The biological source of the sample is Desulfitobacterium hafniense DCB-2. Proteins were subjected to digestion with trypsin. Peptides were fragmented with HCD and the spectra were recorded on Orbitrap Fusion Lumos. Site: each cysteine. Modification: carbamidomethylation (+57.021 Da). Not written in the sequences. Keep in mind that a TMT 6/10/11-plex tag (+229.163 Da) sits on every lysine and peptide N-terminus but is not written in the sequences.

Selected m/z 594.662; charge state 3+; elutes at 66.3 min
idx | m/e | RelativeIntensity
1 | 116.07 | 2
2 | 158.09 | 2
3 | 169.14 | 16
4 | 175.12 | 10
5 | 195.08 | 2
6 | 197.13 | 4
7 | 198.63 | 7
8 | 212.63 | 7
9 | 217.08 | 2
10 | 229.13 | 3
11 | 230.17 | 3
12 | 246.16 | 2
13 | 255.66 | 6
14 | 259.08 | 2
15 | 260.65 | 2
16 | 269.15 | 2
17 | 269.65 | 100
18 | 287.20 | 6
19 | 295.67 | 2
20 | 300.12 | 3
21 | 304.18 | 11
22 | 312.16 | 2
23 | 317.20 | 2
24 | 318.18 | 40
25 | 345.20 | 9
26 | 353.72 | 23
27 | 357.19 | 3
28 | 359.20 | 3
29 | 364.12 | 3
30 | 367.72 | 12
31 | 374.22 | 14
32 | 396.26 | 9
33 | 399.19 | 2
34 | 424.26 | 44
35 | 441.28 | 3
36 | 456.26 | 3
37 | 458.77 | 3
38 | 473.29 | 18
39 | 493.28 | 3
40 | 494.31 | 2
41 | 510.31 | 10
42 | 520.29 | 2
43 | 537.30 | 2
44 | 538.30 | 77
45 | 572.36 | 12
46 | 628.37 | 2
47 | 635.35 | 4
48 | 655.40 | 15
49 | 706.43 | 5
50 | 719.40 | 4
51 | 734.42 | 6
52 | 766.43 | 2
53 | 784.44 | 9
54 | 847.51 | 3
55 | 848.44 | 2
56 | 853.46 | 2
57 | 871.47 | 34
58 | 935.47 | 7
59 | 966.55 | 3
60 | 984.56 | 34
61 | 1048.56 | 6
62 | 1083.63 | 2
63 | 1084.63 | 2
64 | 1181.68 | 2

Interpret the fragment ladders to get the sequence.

Precursor at m/z 594.662 and 3+, hence neutral mass 1780.964 Da.

Start at 19.018 (water plus a proton) and follow the y series from the C-terminus:
y1 175.12: +156.10 = R
y2 246.16: +71.04 = A
y3 317.20: +71.04 = A
y4 374.22: +57.02 = G
y5 473.29: +99.07 = V
y6 572.36: +99.07 = V
y7 719.40: +147.04 = M(+15.99)
y8 848.44: +129.04 = E
y9 935.47: +87.03 = S
y10 1048.56: +113.09 = L/I
End of the y ladder to MH+: 733.41 = a gap, left open

b series, read from the N-terminus, beginning at a proton (1.007):
b1 287.20: +286.19 = G with the terminal +229.16
b2 424.26: +137.06 = H
b3 538.30: +114.04 = N
b4 635.35: +97.05 = P
b5 734.42: +99.07 = V
b6 847.51: +113.09 = L/I

Answer: the peptide is GHNPVLSEM(ox)VVGAAR, with calculated mass 1780.946 Da. Telling L from I takes more than these masses.

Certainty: 99%
Ions assigned: 158.09 [y1-NH3]; 169.14 [internal PV-CO]; 175.12 [y1]; 197.13 [internal PV]; 212.63 [b2^2+]; 217.08 [internal SE]; 229.13 [y2-NH3]; 230.17 [tag ion]; 246.16 [y2]; 260.65 [b3-H2O^2+]; 269.65 [b3^2+]; 287.20 [b1]; 317.20 [y3]; 318.18 [b4^2+]; 357.19 [y4-NH3]; 359.20 [b5-NH3^2+]; 364.12 [internal SEM(ox)]; 367.72 [b5^2+]; 374.22 [y4]; 396.26 [a2]; 424.26 [b2]; 456.26 [y5-NH3]; 458.77 [b7-H2O^2+]; 473.29 [y5]; 510.31 [a3]; 520.29 [b3-H2O]; 538.30 [b3]; 572.36 [y6]; 635.35 [b4]; 655.40 [y7-CH4SO]; 706.43 [a5]; 719.40 [y7]; 734.42 [b5]; 784.44 [y8-CH4SO]; 847.51 [b6]; 848.44 [y8]; 871.47 [y9-CH4SO]; 935.47 [y9]; 984.56 [y10-CH4SO]; 1048.56 [y10]; 1083.63 [y11-CH4SO]; 1084.63 [y11-CH4SO isotope]